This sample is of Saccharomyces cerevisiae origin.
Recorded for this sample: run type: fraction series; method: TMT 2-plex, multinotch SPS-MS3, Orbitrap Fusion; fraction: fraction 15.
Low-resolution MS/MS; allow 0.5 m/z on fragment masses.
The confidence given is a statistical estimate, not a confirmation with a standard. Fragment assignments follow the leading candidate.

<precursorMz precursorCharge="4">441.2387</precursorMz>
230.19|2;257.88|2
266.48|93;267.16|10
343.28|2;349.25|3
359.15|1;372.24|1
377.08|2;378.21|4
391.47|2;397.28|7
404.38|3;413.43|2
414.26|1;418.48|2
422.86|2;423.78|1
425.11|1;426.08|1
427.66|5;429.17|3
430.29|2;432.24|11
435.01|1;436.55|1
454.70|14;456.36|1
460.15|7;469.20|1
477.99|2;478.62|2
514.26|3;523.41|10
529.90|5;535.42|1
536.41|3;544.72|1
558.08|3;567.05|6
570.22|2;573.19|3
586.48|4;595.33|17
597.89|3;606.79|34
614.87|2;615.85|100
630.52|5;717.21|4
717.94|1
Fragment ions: y2(2+) at 266.48; y5(2+) at 454.70; y6(2+) at 523.41; y8(2+) at 595.33; b2 at 460.15; b3 at 573.19; b5 at 717.21; b6(2+) at 427.66; b9(2+) at 615.85; b9-H2O(2+) at 606.79; a2 at 432.24
Leading candidate: (tmt)-ETLGSHTC(cam)DK(tmt)R [0.99]
Mods: a TMT 6/10/11-plex tag on the N-terminus, carbamidomethylation on C8 and a TMT 6/10/11-plex tag on K10; Calculated monoisotopic mass: 1760.9245 Da; Share of listed intensity explained: 74%; Cleavages seen: 5 of 10; Organism: Saccharomyces cerevisiae; Measured neutral mass: 1760.926 Da